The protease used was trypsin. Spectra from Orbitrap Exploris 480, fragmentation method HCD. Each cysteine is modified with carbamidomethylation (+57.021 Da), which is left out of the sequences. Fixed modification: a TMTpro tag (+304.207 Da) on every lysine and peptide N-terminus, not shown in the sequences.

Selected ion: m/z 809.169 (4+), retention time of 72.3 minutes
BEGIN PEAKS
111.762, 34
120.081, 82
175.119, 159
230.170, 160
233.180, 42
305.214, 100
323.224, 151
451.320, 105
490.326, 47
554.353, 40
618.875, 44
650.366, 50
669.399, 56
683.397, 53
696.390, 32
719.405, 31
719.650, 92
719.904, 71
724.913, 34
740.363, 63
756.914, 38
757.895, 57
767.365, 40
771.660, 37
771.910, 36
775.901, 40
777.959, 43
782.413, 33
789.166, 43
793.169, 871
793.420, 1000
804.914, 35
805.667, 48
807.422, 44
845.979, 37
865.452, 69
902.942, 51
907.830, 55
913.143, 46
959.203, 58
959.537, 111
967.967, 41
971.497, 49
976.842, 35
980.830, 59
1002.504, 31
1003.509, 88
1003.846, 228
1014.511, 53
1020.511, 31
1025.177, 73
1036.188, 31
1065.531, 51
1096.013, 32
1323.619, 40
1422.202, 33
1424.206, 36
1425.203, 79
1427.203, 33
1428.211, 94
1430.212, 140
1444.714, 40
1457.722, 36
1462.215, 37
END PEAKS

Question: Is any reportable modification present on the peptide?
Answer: Yes: oxidation on M7 and deamidation on Q9.

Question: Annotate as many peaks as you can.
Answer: imm. F at 120.081, y1 at 175.119, whole tag at 305.214, b3^2 at 490.326, b4^2 at 554.353, b5^2 at 618.875, y5 at 650.366, b6^2 at 683.397, y12^2 at 740.363, b7^2 at 756.914, p-CH4SO^4 at 793.169, p-CH4SO^4 M+1 at 793.420, p-NH3^4 at 804.914, y7 at 865.452, b19^3 at 971.497, b20^3 at 1020.511, y9 at 1065.531, y11 at 1323.619

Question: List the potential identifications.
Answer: EKLQEEM[Oxidation]LQ[Deamidated]REEAENTLQSFR
Confidence: 85%
Not ruled out: EKLQEEM[Oxidation]LQREEAENTLQSFR with an M+1 precursor (prob. 10%)
Deamidation and a 13C precursor both add about 1 Da.

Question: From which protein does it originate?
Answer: Vimentin (VIM, P08670), residues 187 to 207.

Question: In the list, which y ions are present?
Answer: y1, y5, y7, y9, y11 and y12.

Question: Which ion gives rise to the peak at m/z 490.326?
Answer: The peak at m/z 490.326 is the ion b3^2, which here means the first 3 residues (EKL), charge 2+.

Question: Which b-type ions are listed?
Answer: b3, b4, b5, b6, b7, b19 and b20.